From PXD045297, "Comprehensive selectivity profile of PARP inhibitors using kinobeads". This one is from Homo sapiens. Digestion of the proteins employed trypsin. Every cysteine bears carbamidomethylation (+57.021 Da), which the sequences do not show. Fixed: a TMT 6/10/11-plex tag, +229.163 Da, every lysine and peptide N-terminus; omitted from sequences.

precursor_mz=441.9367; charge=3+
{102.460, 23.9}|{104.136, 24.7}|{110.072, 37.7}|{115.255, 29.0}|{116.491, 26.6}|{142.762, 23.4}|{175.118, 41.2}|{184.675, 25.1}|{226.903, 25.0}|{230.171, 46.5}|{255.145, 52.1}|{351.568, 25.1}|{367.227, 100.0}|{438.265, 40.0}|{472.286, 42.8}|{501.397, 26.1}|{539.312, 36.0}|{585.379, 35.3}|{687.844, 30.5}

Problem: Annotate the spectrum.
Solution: 175.118 -> y1 +R, 472.286 -> y4 +SIP, 367.227 -> b1 +H, 438.265 -> b2 +A, 539.312 -> b3 +T, 255.145 -> y2-NH3, 110.072 -> imm. H, 230.171 -> intact tag

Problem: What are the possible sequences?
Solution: HATLSLSIPR
Confidence in the match: firm

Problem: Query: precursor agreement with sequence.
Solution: Against the calculated m/z of 441.9364, the error is +0.7 ppm.